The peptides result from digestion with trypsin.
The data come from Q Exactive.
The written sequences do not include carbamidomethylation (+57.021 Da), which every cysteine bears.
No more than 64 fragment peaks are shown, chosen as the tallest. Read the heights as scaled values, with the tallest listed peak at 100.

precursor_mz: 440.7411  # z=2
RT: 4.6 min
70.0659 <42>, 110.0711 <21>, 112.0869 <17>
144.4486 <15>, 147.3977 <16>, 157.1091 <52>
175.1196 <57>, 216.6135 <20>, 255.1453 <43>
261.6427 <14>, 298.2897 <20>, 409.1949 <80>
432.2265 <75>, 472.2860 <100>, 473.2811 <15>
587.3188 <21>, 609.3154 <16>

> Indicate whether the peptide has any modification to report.
Nope.

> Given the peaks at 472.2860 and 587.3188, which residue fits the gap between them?
Here the gap is 115.0328, a match for aspartate (D) with its residue mass of 115.0269.

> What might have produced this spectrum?
* RHDISPR: confident, 99%

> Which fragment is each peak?
70.0659 [P immonium] | 110.0711 [H immonium] | 112.0869 [R-NH3 immonium] | 157.1091 [y1-H2O] | 175.1196 [y1] | 255.1453 [y2-NH3] | 261.6427 [b4^2] | 409.1949 [b3] | 432.2265 [prec-NH3^2] | 472.2860 [y4] | 587.3188 [y5] | 609.3154 [b5]

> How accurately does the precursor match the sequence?
Calc. m/z 440.7410, error +0.2 ppm.

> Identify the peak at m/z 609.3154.
What appears at m/z 609.3154 is b5, namely the first 5 residues (RHDIS), charge 1+.

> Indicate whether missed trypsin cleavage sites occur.
1 left uncut: after R1.